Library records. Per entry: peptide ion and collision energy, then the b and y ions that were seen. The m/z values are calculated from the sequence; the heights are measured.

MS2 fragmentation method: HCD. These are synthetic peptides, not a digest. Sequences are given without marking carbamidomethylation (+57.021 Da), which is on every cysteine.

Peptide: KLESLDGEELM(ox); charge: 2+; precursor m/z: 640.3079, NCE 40
166.053	100	y1
242.186	4	b2
279.137	23	y2
371.229	8	b3
458.261	3	b4
571.345	6	b5
686.372	8	b6
743.393	3	b7
872.436	9	b8
1001.479	8	b9
1114.563	1	b10

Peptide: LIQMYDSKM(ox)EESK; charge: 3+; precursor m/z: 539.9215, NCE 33
147.113	100	y1
227.175	74	b2
234.145	73	y2
355.234	16	b3
363.187	14	y3
384.184	12	y6++
427.700	58	y7++
485.213	12	y8++
492.230	24	y4
566.745	47	y9++
632.265	56	y10++
639.265	15	y5
696.294	69	y11++
752.837	43	y12++
854.392	37	y7
969.419	26	y8
1132.483	38	y9

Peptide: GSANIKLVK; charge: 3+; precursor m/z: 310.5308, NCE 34
145.061	15	b2
147.113	100	y1
246.181	41	y2
300.726	3	y5++
357.747	12	y6++
359.265	33	y3
393.266	12	y7++
487.360	52	y4
600.444	30	y5
714.487	10	y6

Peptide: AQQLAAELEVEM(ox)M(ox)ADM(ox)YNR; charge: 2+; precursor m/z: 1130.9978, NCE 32
175.119	13	y1
200.103	64	b2
289.162	13	y2
328.162	100	b3
441.246	27	b4
452.225	8	y3
512.283	29	b5
583.320	12	b6
599.261	25	y4
712.362	31	b7
714.288	12	y5
825.446	9	b8
954.489	8	b9
1079.396	10	y8
1307.506	9	y10
1436.549	13	y11